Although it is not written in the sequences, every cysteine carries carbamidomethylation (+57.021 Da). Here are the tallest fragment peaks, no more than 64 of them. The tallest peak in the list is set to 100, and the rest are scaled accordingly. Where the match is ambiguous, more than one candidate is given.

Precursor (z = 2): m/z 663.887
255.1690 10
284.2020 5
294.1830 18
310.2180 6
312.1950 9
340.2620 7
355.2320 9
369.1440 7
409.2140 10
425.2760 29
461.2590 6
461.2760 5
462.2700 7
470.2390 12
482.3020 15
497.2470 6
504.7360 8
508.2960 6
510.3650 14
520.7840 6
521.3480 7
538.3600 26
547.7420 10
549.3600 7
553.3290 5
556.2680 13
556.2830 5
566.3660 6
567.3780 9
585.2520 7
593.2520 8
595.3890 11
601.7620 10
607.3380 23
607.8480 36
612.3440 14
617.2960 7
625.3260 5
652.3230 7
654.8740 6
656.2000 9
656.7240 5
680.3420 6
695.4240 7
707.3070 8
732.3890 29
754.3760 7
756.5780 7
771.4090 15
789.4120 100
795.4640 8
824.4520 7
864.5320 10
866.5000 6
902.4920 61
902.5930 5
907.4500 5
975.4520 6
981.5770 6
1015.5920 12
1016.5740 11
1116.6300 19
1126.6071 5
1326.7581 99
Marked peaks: 284.2020: a3; 294.1830: b3-H2O; 312.1950: b3; 425.2760: b4; 508.2960: y9++; 510.3650: a5; 538.3600: b5; 595.3890: b6; 607.3380: y11++; 654.8740: precursor-H2O++; 732.3890: y6; 771.4090: y7-H2O; 789.4120: y7; 902.4920: y8; 1015.5920: y9; 1116.6300: y10
Sequence: LPTLLGTQQLSR (secure, 99%)
Modifications: none
Theoretical neutral mass: 1325.7667 Da
Observed mass: 1325.759 Da
Termini: one end was not made by the enzyme
Residues whose order the peaks leave open: T7-R12

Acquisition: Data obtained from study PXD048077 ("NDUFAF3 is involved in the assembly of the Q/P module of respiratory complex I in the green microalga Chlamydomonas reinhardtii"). Sampled organism(s): Chlamydomonas reinhardtii. Conditions of this sample: material: purified mitochondria; extract: immunoprecipitation eluate. Protease used: trypsin. Spectra were acquired on Q Exactive.